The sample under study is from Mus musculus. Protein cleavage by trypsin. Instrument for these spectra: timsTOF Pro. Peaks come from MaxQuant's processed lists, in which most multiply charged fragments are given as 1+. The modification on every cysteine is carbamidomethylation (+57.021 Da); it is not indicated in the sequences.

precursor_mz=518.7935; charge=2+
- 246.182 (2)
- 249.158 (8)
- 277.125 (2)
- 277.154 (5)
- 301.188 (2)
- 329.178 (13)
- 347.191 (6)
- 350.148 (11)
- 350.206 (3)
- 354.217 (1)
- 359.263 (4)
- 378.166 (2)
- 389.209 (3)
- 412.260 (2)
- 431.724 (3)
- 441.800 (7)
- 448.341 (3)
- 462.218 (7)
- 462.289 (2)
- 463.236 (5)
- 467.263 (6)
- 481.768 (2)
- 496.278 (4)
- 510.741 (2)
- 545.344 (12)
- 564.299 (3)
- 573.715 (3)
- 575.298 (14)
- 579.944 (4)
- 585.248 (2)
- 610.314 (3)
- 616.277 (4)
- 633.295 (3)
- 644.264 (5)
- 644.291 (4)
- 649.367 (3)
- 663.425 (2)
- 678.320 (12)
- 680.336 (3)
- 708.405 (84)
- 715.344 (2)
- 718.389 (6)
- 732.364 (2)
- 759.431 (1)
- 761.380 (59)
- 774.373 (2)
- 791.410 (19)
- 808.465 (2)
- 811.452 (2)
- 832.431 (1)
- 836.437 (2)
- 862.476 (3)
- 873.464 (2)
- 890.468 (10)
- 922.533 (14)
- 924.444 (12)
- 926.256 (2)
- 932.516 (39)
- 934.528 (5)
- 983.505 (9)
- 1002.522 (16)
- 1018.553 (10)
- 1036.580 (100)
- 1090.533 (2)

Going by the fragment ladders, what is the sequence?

With a charge of 2+, the precursor at m/z 518.7935 amounts to 1035.572 Da as a neutral molecule.

y ladder (C-terminus first), start = water + proton (19.018):
y2 246.182: +227.164 = maybe K + V; order not shown
y3 359.263: +113.081 = L/I
y4 545.344: +186.081 = W
y5 708.405: +163.061 = Y
y ion 922.533: +214.128 = maybe L/I + T; order not shown
From: last y ion; to: whole peptide (MH+); difference: 114.05 = N

b series, reading in from the N-terminus, initial value a proton (1.007):
b ion 329.178: +328.171 = a gap that this step does not resolve
b ion 678.320: +349.142 = maybe W + Y; order not shown
b ion 791.410: +113.090 = L/I
b ion 890.468: +99.058 = V
MH+ minus water minus the last b ion: 128.10 = K

Result: N(214.128 Da)YWLVK, incomplete where a mass is shown. Leu and Ile weigh the same, so both are written L.

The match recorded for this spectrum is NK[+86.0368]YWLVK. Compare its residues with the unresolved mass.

- K[+86.0368]: calculated 214.132, observed 214.128
Its calculated mass is 1035.575 Da, and the precursor gives 1035.572.

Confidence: highly likely
Peak assignments: 246.18 y2; 301.19 a2; 329.18 b2; 359.26 y3; 545.34 y4; 678.32 b4; 708.41 y5; 774.37 b5-17; 791.41 b5; 862.48 a6; 873.46 b6-17; 890.47 b6; 922.53 y6; 1036.58 prec